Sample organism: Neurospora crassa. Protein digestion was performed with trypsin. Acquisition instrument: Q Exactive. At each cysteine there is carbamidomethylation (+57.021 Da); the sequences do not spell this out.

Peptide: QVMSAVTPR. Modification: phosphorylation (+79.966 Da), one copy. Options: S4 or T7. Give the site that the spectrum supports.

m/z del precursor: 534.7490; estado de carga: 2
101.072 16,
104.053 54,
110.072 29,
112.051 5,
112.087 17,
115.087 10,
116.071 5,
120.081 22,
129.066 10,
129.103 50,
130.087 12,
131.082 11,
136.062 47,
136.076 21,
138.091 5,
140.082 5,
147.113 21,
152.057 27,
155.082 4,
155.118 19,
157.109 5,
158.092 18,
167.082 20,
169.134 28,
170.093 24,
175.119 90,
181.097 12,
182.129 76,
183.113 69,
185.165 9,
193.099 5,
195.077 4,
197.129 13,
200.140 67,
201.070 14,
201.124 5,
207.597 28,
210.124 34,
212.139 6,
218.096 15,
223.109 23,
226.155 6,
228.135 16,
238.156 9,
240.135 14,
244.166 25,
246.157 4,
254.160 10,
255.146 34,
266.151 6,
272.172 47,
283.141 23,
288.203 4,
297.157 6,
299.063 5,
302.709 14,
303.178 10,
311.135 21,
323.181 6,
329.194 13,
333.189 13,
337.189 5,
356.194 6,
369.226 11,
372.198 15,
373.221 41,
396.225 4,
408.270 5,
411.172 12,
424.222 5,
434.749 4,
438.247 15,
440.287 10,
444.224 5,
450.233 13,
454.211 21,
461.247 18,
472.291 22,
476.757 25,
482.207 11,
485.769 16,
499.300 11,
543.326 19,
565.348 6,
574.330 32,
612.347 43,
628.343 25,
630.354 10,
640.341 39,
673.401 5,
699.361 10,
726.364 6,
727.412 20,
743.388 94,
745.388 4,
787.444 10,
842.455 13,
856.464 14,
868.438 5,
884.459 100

Putting the modification on S4 matches y3 at 373.221, y4 at 472.291 and y5 at 543.326; putting it on T7 does not. With the modification at S4, the peptide reads QVMS[+79.9663]AVTPR.

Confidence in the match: confident, 99%
Fragment annotation: 101.072 a1, 104.053 imm. M, 112.087 imm. R-NH3, 157.109 y1-H2O, 158.092 y1-NH3, 175.119 y1, 200.140 a2, 210.124 b2-H2O, 228.135 b2, 254.160 y2-H2O, 255.146 y2-NH3, 272.172 y2, 356.194 y3-NH3, 372.198 y7-H3PO4^2+, 373.221 y3, 472.291 y4, 543.326 y5, 612.347 y6-H3PO4, 743.388 y7-H3PO4, 842.455 y8-H3PO4